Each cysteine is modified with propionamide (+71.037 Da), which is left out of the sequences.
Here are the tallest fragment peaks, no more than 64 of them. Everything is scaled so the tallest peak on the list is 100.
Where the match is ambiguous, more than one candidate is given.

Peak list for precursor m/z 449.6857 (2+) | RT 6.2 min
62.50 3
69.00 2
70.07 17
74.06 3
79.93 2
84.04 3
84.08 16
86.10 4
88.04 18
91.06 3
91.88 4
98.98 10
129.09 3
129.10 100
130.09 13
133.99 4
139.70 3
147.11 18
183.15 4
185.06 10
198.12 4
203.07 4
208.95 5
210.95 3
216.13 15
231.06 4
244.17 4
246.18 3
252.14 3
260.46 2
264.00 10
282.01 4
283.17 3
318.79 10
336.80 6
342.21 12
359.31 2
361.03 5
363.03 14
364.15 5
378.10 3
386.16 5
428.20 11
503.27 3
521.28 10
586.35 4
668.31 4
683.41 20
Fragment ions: 74.06 = imm(T), 84.08 = imm(K-NH3), 88.04 = a(1), 129.10 = y(1)-H2O, 130.09 = y(1)-NH3, 147.11 = y(1), 203.07 = a(2), 231.06 = b(2), 246.18 = y(2), 252.14 = y(4)-H2O^2, 378.10 = b(3), 503.27 = y(4)-H2O, 521.28 = y(4), 668.31 = y(5)
Ranking: {"DDM(+15.99)TCVK": 0.99}
Intensity explained: 48%
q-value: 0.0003
From protein: 4-trimethylaminobutyraldehyde dehydrogenase (ALDH9A1, P49189)
Protein positions: 383-389
Species: Homo sapiens
Precursor neutral mass: 897.357 Da

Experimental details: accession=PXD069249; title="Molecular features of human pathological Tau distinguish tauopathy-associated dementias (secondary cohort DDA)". This sample is of Homo sapiens origin. Sample conditions: material: brain tissue, Brodmann area 39; extract: sarkosyl-insoluble fraction; clinical group: Pick's disease. The proteins underwent trypsin digestion. Tandem mass spectra were obtained on Q Exactive HF by means of HCD fragmentation.